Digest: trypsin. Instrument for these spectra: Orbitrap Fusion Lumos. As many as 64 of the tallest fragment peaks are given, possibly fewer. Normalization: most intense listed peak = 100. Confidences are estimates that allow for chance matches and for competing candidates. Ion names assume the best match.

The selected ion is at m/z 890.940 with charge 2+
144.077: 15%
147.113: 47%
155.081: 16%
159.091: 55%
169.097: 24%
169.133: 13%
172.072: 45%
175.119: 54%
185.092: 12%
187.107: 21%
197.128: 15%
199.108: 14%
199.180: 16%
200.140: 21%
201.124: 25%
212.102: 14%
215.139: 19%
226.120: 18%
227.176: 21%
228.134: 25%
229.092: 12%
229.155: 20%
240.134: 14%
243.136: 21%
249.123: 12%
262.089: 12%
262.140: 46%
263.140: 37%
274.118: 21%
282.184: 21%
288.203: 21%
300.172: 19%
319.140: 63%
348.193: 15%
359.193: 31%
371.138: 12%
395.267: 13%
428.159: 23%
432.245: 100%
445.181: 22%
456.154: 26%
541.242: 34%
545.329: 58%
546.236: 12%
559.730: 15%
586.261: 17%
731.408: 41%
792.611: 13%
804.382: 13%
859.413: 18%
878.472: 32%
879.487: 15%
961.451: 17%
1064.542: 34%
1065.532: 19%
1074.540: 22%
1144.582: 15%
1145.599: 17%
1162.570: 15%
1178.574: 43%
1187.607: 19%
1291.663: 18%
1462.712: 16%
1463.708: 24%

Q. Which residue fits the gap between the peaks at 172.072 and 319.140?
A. Observed difference: 147.068. Matching residue: phenylalanine (F). Residue mass: 147.068.

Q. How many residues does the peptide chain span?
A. 16 residues in total.

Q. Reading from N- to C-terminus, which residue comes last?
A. K, lysine.

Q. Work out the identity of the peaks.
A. y1 +K (147.113), y2 +D (262.140), y4 +GL (432.245), y5 +L (545.329), y6 +W (731.408), y7 +F (878.472), y9 +GE (1064.542), y10 +N (1178.574), y11 +L (1291.663), b2 +NG (172.072), b3 +F (319.140), b6-NH3 (586.261), a2 (144.077), internal NL-CO (200.140), internal NL (228.134), internal WL (300.172), immonium W (159.091)

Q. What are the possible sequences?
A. NGFGNLNGEFWLGLDK (prob. 0.99)

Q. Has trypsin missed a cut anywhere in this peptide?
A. Zero.